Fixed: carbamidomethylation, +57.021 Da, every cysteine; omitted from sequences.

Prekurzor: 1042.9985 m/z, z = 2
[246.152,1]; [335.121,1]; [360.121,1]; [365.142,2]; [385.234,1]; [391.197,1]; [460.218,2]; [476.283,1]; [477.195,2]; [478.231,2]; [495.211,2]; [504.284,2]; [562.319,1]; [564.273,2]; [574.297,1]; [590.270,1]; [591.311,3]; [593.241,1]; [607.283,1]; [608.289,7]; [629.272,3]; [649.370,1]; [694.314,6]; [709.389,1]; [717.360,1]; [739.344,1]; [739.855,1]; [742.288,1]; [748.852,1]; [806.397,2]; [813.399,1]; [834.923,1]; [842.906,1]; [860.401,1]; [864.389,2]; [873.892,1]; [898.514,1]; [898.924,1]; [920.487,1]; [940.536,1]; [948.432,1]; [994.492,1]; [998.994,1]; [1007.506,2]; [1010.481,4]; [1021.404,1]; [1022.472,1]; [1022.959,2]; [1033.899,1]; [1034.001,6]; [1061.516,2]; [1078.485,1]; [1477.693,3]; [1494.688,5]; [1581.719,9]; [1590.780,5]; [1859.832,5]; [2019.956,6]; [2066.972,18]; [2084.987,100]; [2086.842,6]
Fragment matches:
246.152,y2
694.314,y6
920.487,y8
1007.506,y9
1494.688,y14
1581.719,y15
504.284,b4
591.311,b5
1078.485,b10
1061.516,y10-NH3
739.344,y14-NH3++
864.389,y16-NH3++
476.283,a4
1034.001,prec-H2O++
2084.987,prec
Call: ILNYSPDM(+15.99)GASLIDDAFAR
How sure: fairly confident, 90%
Modifications: oxidation on M8 | Calculated monoisotopic mass: 2083.9885 Da | Precursor error: -2.9 ppm | Share of listed intensity explained: 58% | Cleavages seen: 6 of 18 | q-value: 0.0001 | Residues whose order the peaks leave open: I1-Y4, P6-A10, D14-F17, A18-R19

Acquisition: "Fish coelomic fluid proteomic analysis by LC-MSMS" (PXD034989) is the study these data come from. The enzyme used for digestion was trypsin. The experiment used timsTOF Pro as its mass spectrometer.